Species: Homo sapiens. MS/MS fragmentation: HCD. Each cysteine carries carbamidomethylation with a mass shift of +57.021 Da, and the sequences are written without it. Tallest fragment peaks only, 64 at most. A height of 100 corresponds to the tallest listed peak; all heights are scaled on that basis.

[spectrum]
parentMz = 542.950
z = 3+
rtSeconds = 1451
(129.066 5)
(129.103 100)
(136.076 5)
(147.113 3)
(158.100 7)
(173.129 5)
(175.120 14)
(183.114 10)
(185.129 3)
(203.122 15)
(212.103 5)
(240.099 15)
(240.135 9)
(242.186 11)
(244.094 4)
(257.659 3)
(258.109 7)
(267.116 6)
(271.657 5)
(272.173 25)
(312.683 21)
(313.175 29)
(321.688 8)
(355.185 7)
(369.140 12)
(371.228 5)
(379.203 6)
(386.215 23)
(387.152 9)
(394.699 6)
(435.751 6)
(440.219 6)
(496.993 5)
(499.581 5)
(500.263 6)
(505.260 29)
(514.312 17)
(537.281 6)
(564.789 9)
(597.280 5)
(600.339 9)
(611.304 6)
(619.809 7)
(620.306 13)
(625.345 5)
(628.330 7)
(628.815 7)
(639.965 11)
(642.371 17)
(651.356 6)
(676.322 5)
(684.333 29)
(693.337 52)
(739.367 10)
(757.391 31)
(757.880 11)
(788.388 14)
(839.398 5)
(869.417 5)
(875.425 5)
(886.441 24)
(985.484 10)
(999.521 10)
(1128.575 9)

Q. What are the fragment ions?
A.
ion	m/z
y1	175.12
int. NP	212.10
int. EQ-H2O	240.10
b2	242.19
int. DQ	244.09
y4++	257.66
int. EQ	258.11
y2	272.17
y5-NH3++	313.18
y5++	321.69
int. EQE-H2O	369.14
b3	371.23
y6++	379.20
y3	386.22
int. EQE	387.15
y8++	500.26
y12+++	505.26
y4	514.31
p-NH3+++	537.28
y9++	564.79
a5	600.34
b5-NH3	611.30
y10-H2O++	619.81
y10-NH3++	620.31
y5-NH3	625.35
b5	628.33
y10++	628.82
y5	642.37
y11-H2O++	684.33
y11++	693.34
y6	757.39
y7-NH3	869.42
y7	886.44
b8	985.48
y8	999.52
y9	1128.58

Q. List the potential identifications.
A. LKEQEIEDQKNPR
P(correct): 0.90